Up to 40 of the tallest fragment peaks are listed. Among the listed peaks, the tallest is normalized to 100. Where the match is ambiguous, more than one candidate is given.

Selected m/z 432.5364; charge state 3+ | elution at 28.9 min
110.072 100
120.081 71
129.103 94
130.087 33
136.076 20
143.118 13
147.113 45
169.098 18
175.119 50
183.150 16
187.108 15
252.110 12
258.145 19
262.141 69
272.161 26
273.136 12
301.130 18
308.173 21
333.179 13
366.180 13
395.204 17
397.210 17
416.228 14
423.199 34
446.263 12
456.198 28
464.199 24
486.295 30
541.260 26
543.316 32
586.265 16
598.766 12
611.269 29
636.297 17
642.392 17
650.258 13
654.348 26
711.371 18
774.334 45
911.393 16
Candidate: VDGLHYFSDDK (prob. 0.99)
Chemical formula: C58H82N14O20; Calculated monoisotopic mass: 1294.5830 Da; Error: +3.4 ppm; Explained intensity: 61%; Bond coverage: 7 of 10; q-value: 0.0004; Precursor neutral mass: 1294.587 Da; Order taken from the database: D2-L4, S8-D9
Marked peaks: 110.072 [immonium H], 120.081 [immonium F], 129.103 [y1-H2O], 130.087 [y1-NH3], 136.076 [immonium Y], 147.113 [y1], 187.108 [a2], 262.141 [y2], 273.136 [int(HY-CO)], 301.130 [int(HY)], 308.173 [int(GLH)], 423.199 [int(DGLH)], 456.198 [y7²⁺], 464.199 [y4], 598.766 [y10²⁺], 611.269 [y5], 774.334 [y6], 911.393 [y7]

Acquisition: Digestion: trypsin. Acquisition details: instrument Orbitrap Fusion Lumos, fragmentation HCD.